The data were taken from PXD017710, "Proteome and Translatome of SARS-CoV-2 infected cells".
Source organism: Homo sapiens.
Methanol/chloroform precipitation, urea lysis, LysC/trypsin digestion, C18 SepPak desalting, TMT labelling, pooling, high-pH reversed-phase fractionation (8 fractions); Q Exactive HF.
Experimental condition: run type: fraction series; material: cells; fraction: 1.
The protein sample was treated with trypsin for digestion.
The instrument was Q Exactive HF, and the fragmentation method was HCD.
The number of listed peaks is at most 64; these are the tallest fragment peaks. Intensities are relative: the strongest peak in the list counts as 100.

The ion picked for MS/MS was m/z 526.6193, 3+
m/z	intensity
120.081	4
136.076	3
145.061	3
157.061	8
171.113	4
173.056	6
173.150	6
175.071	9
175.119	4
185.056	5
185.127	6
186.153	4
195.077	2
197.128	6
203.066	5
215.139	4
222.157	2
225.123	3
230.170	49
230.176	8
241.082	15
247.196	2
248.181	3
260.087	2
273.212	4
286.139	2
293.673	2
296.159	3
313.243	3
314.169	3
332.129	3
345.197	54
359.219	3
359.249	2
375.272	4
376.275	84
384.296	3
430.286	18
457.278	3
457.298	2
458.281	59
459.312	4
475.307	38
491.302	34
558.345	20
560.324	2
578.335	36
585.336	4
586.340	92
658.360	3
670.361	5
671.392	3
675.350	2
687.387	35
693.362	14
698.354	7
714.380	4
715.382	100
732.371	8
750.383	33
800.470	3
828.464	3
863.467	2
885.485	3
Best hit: (tmt)-DLQELGDSDK(tmt)
Certainty: confident, 99%
Formula: C61[13C]8H114N14[15N]2O25; Monoisotopic mass: 1576.8350 Da; Intensity explained: 80%; Bond coverage: 9 of 9; Source protein: Neural cell adhesion molecule L1 (L1CAM, P32004); Location: 559-568; Neutral mass: 1576.836 Da
Peak assignments: 145.061: internal GD-28 | 171.113: internal LG | 173.056: internal GD | 175.071: internal DS-28 | 185.056: internal DS-18 | 203.066: internal DS | 230.170: tag ion | 260.087: internal GDS | 286.139: internal LGD | 345.197: b1 | 359.249: y1-17 | 376.275: y1 | 430.286: a2 | 458.281: b2 | 491.302: y2 | 558.345: a3 | 560.324: y3-18 | 578.335: y3 | 586.340: b3 | 675.350: y4-18 | 687.387: a4 | 693.362: y4 | 698.354: b4-17 | 715.382: b4 | 732.371: y5-18 | 750.383: y5 | 800.470: a5 | 828.464: b5 | 863.467: y6 | 885.485: b6